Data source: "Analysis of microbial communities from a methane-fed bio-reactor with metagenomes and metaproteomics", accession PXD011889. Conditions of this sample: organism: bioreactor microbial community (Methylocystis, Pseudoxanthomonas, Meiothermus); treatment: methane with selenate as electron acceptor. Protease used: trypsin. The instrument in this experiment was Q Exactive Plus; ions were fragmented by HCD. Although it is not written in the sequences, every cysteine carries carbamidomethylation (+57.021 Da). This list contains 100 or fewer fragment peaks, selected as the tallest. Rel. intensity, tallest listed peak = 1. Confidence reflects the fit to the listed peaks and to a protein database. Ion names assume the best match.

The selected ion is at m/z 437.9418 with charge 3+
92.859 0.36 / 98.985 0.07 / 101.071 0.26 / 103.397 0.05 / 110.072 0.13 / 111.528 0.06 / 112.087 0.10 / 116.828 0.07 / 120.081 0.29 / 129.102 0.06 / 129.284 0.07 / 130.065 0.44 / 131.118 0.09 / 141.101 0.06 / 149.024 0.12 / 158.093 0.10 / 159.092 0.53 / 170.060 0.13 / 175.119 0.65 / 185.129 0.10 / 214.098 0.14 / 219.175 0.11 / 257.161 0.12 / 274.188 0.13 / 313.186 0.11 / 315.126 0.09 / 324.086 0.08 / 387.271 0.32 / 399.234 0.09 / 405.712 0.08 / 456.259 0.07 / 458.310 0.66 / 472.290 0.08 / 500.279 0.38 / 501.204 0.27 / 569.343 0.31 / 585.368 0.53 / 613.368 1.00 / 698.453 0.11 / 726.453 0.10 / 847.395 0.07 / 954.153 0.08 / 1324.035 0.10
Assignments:
* 175.12 = y1
* 274.19 = y2
* 387.27 = y3
* 458.31 = y4
* 399.23 = b3
* 500.28 = b4
* 613.37 = b5
* 726.45 = b6
* 158.09 = y1-NH3
* 257.16 = y2-NH3
* 472.29 = a4
* 585.37 = a5
* 698.45 = a6
* 185.13 = AL internal
* 313.19 = LQA internal
* 101.07 = imm. Q
* 112.09 = imm. R-NH3
Suggested sequence: RLETLLQALVR
Certainty: very high, 99%
Other possibilities: n/a
Molecular formula: C58H106N18O16; Error: +0.1 ppm; Bond coverage: 8 of 10; Source protein: Rrf2 family transcriptional regulator (LMG27198_28840, A0A9W6LSW2); Position in protein: 42-52; Neutral mass: 1310.804 Da